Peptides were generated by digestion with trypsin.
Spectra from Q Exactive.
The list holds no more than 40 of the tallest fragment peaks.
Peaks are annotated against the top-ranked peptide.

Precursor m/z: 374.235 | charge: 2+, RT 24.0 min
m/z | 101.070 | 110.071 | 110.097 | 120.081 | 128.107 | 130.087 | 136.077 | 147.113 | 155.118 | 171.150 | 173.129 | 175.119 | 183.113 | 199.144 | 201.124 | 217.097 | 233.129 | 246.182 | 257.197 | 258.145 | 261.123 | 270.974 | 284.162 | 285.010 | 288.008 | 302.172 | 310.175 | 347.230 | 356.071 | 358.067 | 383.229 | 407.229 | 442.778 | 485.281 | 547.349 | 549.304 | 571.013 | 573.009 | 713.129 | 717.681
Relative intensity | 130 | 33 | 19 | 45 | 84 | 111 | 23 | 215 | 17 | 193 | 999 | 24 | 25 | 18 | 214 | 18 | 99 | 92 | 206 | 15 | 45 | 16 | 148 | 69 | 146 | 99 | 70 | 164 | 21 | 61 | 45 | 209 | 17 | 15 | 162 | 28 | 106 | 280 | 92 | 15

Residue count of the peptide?
Peptide length = 7 residues.

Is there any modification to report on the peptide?
Modifications to report: none.

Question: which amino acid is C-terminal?
Lysine, K.

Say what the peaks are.
y1 +K: 147.113
y2 +V: 246.182
y3 +T: 347.230
y5 +TV: 547.349
b2 +TV: 201.124
b3 +T: 302.172
y1-17: 130.087
b2-18: 183.113
b3-18: 284.162
b4-18: 383.229
a2: 173.129

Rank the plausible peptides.
TVTVTVK (fairly high, 95%)

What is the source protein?
Ig-like domain-containing protein (HMPREF9195_01375, A0AA87TGB8, Treponema medium), residues 1047 to 1053.

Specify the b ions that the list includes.
b2 and b3.

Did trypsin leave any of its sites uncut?
None.

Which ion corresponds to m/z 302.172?
You are looking at b3 at m/z 302.172, which corresponds to the first 3 residues (TVT), charge 1+.